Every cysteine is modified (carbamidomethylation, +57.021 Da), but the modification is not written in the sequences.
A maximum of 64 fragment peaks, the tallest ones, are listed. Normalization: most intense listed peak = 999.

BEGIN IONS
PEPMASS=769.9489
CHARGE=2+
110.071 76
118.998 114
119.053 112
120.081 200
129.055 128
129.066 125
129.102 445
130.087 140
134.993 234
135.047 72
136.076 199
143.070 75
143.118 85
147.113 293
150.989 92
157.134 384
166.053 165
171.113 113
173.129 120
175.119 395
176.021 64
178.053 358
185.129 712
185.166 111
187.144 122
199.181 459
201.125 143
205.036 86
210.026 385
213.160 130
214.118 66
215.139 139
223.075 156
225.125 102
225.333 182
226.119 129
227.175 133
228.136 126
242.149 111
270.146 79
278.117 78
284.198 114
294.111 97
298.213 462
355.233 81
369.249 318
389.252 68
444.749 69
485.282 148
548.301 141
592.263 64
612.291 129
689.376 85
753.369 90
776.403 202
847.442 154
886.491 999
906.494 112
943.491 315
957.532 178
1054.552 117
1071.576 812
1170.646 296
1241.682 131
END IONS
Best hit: AILAVNAPQISADKK (confident, 99%)
Theoretical neutral mass: 1537.8828 Da; Precursor mass error: +0.3 ppm; Bonds covered: 8 of 14; Protein match: U3 small nucleolar RNA-associated protein 20 (UTP20, P35194); Protein's organism: Saccharomyces cerevisiae; Observed mass: 1537.883 Da
Peak labels: 147.113 [y1] | 548.301 [y5] | 886.491 [y8] | 957.532 [y9] | 1071.576 [y10] | 1170.646 [y11] | 1241.682 [y12] | 185.129 [b2] | 298.213 [b3] | 369.249 [b4] | 129.102 [y1-H2O] | 130.087 [y1-NH3] | 1054.552 [y10-NH3] | 157.134 [a2] | 284.198 [internal-LAV]

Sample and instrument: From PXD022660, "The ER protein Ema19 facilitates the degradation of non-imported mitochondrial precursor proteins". The study covers Chlamydomonas reinhardtii and Saccharomyces cerevisiae. The digest was prepared with trypsin. Spectrometer: Q Exactive HF. Peaks come from MaxQuant's processed lists, in which most multiply charged fragments are given as 1+.